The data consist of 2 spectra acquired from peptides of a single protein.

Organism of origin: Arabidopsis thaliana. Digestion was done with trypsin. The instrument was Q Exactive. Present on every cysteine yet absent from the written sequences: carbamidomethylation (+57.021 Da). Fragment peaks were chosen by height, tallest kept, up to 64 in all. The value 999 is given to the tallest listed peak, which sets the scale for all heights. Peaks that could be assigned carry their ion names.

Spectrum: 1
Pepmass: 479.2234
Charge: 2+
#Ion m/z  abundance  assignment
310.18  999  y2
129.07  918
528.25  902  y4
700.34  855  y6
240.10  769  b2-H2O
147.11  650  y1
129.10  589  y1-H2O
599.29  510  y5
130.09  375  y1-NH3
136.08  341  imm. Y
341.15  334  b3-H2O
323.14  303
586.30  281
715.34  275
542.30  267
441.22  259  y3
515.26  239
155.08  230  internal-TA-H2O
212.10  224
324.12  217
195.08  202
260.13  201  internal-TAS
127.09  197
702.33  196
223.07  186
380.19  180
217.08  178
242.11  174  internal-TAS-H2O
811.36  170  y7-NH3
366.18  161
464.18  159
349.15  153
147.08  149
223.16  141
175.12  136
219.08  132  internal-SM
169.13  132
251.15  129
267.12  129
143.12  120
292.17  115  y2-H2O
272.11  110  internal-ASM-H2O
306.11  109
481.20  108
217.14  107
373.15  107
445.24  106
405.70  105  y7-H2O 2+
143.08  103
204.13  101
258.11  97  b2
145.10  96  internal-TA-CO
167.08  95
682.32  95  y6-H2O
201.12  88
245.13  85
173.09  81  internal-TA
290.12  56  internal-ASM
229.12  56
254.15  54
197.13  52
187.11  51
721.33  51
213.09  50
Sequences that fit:
- EQTASMYK - firm

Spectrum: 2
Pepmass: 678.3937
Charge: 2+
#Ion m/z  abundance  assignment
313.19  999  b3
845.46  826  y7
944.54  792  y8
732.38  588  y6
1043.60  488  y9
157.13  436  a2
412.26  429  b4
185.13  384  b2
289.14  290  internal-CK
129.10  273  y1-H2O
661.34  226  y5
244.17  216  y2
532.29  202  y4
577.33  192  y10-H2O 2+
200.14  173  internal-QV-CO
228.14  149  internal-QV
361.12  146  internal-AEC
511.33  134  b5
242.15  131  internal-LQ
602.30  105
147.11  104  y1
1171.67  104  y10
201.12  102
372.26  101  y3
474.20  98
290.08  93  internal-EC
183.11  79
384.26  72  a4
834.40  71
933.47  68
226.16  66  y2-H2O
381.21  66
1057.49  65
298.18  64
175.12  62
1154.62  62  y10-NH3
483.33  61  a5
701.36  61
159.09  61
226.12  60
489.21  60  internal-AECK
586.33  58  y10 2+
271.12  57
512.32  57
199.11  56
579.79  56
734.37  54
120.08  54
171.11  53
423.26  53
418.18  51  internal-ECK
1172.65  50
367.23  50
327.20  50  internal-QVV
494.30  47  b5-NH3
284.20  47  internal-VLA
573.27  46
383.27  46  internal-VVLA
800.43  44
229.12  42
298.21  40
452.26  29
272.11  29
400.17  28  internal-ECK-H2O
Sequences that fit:
- ALQVVLAECKPK - firm

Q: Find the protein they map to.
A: ERBB-3 BINDING PROTEIN 1 (EBP1, Q96327).

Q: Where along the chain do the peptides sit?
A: ALQVVLAECKPK (33-44), EQTASMYK (60-67).

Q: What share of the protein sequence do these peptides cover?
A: 20 of 392 residues (5%).